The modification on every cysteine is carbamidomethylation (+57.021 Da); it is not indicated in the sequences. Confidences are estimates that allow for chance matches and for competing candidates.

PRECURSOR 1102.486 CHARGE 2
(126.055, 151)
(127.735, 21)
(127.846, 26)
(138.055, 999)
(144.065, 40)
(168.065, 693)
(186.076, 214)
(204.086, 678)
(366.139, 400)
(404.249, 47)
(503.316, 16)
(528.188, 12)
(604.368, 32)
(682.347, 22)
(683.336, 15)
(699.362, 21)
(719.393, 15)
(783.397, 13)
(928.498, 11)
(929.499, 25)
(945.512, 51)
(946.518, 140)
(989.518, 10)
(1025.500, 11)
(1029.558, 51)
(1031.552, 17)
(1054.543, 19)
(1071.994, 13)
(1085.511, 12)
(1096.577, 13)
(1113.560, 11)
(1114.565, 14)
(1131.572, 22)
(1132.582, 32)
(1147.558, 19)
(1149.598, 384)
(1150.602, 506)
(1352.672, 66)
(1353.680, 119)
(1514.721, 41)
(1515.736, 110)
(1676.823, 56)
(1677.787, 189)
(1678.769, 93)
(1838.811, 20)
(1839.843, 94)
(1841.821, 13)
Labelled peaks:
y4 404.249
y5 503.316
y6 604.368
y7 719.393
b7 699.362
b7-NH3 682.347
b8-NH3 783.397
oxonium HexNAc fragment 138.055
oxonium HexNAc fragment 144.065
oxonium HexNAc-2H2O 168.065
oxonium HexNAc-H2O 186.076
oxonium HexNAc 204.086
oxonium HexHexNAc 366.139
oxonium Hex2HexNAc 528.188
Y0 946.518
Y1 1149.598
Y2 1352.672
Y3 1514.721
Y5 1838.811
Y1 13C 1150.602
Putative IDs: {"LN[Glycan:HexNAc3Hex4]DTVGVTK": "90%"}
Modifications: an N-glycan of composition HexNAc3Hex4 on N2
Explained intensity: 78%
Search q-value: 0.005
Protein's organism: Homo sapiens
Measured neutral mass: 2202.957 Da
Order not shown by the fragments: L1-N2, G6-V7, T8-K9

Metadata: The origin of the sample is Homo sapiens. Experimental condition: material: integrin adhesion complexes from keratinocytes; time: 72 h culture; extract: DTBP-crosslinked integrin adhesion complex isolation, in-gel trypsin digestion. Proteins were digested with trypsin. Instrument of acquisition: Q Exactive HF.